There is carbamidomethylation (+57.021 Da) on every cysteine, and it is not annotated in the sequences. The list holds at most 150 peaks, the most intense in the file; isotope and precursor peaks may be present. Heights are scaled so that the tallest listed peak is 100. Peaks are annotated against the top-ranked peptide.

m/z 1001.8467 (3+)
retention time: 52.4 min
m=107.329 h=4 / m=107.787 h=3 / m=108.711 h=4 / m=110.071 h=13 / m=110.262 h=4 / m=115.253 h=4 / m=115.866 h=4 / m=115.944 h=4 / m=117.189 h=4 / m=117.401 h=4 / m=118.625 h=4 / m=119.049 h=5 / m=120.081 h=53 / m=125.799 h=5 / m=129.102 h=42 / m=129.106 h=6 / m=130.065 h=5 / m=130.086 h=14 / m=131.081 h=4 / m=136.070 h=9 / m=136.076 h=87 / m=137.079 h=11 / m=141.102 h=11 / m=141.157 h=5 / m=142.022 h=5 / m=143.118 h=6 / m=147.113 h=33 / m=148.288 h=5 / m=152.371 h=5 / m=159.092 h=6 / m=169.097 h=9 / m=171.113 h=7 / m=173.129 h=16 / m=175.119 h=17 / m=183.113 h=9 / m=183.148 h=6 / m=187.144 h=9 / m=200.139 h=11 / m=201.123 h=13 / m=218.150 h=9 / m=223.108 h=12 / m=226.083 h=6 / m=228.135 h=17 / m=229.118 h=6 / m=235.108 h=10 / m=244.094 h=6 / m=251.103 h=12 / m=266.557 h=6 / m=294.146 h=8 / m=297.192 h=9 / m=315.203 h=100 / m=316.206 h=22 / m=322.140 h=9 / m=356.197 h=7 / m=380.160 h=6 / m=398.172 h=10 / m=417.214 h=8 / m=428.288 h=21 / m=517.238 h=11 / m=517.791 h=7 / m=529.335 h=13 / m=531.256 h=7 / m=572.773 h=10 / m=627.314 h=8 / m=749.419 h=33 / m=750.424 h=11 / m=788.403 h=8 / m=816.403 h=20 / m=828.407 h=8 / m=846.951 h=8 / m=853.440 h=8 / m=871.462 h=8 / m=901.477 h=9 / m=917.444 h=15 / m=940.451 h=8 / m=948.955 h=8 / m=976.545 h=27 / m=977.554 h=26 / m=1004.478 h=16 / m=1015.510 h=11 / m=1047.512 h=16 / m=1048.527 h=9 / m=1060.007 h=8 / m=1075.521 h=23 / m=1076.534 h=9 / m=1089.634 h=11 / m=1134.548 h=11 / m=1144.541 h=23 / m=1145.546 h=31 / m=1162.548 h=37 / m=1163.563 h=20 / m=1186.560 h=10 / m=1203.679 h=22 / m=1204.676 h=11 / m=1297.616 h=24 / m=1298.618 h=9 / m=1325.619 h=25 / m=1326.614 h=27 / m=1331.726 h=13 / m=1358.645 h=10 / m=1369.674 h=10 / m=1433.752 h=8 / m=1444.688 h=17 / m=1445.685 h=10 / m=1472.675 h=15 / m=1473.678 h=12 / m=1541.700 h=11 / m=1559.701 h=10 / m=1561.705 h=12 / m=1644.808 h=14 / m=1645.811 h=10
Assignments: 120.081 -> imm F, 129.102 -> y1-H2O, 130.086 -> y1-NH3, 131.081 -> a2, 136.076 -> imm Y, 137.079 -> imm Y M+1, 141.102 -> int PA-CO, 143.118 -> int LG-CO, 147.113 -> y1, 159.092 -> imm W, 169.097 -> int PA, 171.113 -> int LG, 200.139 -> y2-H2O, 201.123 -> y2-NH3, 218.150 -> y2, 223.108 -> int SY-CO, 228.135 -> int NI, 235.108 -> int FS, 251.103 -> int SY, 297.192 -> y3-H2O, 315.203 -> y3, 316.206 -> y3 M+1, 322.140 -> int ASY, 380.160 -> int SYF-H2O, 398.172 -> int SYF, 428.288 -> y4, 517.238 -> b5, 529.335 -> y5, 572.773 -> b11-H2O^2, 749.419 -> y7, 750.424 -> y7 M+1, 788.403 -> a7, 816.403 -> b7, 917.444 -> b8, 948.955 -> b17-H2O^2, 976.545 -> y9, 977.554 -> y9 M+1, 1004.478 -> b9, 1075.521 -> b10, 1089.634 -> y10, 1134.548 -> a11, 1144.541 -> b11-H2O, 1145.546 -> b11-H2O M+1, 1162.548 -> b11, 1203.679 -> y11, 1204.676 -> y11 M+1, 1297.616 -> a12, 1298.618 -> a12 M+1, 1325.619 -> b12, 1326.614 -> b12 M+1, 1331.726 -> y12, 1444.688 -> a13, 1445.685 -> a13 M+1, 1472.675 -> b13, 1473.678 -> b13 M+1, 1541.700 -> b14-H2O, 1559.701 -> b14
Proposed peptide: ASSDRWLTSASYFSLQNINLGYTLPAK (secure, 99%)
Calculated mass: 3002.5138 Da
Explained intensity: 72%
Backbone bonds with an ion: 19 of 26
Protein: SusC/RagA family protein (CUB97_06180, A0A2M8M9J5)
Taxon: Prevotella intermedia

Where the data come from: Organism: Prevotella intermedia ATCC 25611 = DSM 20706. Experimental condition: strain: ATCC 25611; medium: brain-heart infusion and tryptic soy broth with hemin, vitamin K and cysteine; time: 24 h growth. Protein digestion was performed with trypsin. Instrument used: Orbitrap Fusion Lumos.